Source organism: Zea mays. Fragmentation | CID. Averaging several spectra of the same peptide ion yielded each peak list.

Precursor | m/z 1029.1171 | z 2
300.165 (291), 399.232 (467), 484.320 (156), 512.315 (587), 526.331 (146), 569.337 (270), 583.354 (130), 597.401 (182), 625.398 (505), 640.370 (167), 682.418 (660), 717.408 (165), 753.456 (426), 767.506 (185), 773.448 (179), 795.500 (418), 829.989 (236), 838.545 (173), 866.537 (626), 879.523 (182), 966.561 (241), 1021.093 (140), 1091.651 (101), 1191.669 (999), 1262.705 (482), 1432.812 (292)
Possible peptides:
1) WLVLIGIAPGAPERPQLVK - 0.90
Modified residues: none | Cleavages seen: 8 of 18
Explained peaks: 300.165 -> b2 | 399.232 -> b3 | 484.320 -> a4 | 512.315 -> b4 | 597.401 -> a5 | 625.398 -> b5 | 682.418 -> b6 | 767.506 -> a7 | 773.448 -> y15(2+) | 795.500 -> b7 | 829.989 -> y16(2+) | 838.545 -> a8 | 866.537 -> b8 | 879.523 -> y17(2+) | 966.561 -> y8 | 1091.651 -> b11 | 1191.669 -> y11 | 1262.705 -> y12 | 1432.812 -> y14